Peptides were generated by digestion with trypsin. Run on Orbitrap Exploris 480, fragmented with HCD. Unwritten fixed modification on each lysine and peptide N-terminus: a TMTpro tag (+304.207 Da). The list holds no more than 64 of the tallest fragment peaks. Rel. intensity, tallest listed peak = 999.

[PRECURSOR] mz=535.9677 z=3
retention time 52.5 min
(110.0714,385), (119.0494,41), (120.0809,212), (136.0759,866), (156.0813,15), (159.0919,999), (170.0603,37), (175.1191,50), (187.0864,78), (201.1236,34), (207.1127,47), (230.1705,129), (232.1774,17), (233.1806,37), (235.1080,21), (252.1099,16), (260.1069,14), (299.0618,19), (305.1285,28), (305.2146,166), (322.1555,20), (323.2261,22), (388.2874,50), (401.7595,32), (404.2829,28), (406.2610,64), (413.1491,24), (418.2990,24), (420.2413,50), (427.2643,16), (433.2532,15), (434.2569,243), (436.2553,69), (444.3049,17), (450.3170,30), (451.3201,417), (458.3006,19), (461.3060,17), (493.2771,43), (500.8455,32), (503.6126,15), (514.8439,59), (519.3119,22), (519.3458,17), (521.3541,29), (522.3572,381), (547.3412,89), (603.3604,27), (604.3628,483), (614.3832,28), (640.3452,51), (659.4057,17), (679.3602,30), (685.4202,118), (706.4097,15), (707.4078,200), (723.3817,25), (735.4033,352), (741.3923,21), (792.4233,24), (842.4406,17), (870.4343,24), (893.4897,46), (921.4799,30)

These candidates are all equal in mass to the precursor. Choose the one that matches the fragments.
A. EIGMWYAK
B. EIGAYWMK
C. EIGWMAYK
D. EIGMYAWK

A fits best.

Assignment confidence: 0.99
Fragment assignments: Imm-W = 159.0919, Imm-Y = 136.0759, b3 = 604.3628, y1 = 451.3201, y2 = 522.3572, b4 = 735.4033, b1 = 434.2569, a4 = 707.4078, whole tag = 305.2146, y3 = 685.4202, b2 = 547.3412, y4++ = 436.2553, a1 = 406.2610, int(YA-CO) = 207.1127, a5 = 893.4897, b5 = 921.4799, int(YA) = 235.1080, a2 = 519.3458